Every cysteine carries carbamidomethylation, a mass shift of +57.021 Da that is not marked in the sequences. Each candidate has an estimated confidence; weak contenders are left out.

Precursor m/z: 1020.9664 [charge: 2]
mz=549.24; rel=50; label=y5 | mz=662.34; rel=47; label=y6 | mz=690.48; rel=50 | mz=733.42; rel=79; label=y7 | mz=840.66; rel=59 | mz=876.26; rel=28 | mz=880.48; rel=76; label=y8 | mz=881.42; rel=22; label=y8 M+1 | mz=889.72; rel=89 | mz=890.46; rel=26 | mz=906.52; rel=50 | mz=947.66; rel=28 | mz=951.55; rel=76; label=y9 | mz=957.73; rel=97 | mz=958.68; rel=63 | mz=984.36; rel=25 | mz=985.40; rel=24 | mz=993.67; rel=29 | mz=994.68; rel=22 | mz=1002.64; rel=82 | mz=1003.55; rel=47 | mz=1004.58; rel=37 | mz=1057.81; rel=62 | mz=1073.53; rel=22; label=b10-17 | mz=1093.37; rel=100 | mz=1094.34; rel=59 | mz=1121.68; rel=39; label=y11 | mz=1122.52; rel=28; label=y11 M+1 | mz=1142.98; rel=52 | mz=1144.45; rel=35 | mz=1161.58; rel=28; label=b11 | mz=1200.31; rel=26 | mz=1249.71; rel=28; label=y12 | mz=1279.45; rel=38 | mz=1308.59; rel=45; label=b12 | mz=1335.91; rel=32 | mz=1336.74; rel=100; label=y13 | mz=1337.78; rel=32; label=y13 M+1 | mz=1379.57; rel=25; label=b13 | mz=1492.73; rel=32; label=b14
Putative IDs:
- NSDSDWSQVAAFALTTDGR	probable, 90%
Mods: none | Calculated mass: 2039.9185 Da | Observed mass: 2039.918 Da

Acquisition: Organism: Chlamydomonas reinhardtii. Experimental condition: run type: fraction series; material: whole cells; fraction: 50. Enzyme used for proteolysis: trypsin. Note that fragmentation was by CID. Fragment masses are of low resolution, good to about 0.5 m/z.